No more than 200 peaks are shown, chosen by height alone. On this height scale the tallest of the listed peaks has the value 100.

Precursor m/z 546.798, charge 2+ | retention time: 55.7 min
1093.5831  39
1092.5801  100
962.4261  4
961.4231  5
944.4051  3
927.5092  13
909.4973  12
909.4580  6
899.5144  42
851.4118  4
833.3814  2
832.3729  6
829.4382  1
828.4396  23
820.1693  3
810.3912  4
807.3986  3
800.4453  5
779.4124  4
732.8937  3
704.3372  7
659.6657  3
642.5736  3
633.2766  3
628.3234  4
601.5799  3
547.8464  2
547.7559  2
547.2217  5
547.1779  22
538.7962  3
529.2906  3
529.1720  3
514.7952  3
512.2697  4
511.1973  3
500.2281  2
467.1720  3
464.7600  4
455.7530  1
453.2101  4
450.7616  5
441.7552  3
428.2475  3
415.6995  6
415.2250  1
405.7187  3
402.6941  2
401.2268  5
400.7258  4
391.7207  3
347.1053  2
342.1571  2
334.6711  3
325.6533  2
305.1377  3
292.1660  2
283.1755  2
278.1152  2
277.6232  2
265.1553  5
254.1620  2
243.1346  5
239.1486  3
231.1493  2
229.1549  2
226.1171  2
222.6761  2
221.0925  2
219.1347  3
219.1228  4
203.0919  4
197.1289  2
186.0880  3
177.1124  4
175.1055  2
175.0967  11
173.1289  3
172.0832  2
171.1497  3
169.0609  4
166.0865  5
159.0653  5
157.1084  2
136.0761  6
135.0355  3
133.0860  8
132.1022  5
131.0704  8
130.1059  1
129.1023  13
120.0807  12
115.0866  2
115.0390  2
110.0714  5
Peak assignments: 166.0865 (y1 +F), 265.1553 (y2 +V), 254.1620 (b2 +RP), 500.2281 (b4 +MD), 628.3234 (b5 +K), 828.4396 (b7 +TV), 927.5092 (b8 +V), 405.7187 (b7-H2O++), 909.4973 (b8-H2O), 800.4453 (a7), 899.5144 (a8), 120.0807 (Imm-F), 829.4382 (b7 M+1)
Best match: RPMDKTVVF (confidence 99%)
Intensity explained: 22%
Cleavages seen: 5 of 8
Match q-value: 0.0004
Organism: Homo sapiens
Observed mass: 1091.581 Da

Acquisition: The biological source of the sample is Homo sapiens. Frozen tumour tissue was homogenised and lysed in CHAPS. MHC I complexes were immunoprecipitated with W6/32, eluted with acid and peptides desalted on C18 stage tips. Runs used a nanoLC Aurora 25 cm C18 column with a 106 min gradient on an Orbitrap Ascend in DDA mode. Sample conditions: material: primary tumor tissue (colon); clinical group: mucinous adenocarcinoma; extract: HLA class I peptides (W6/32 immunoprecipitation). Keep in mind that nobody digested this sample with a protease before measuring it. Spectra from Orbitrap Ascend.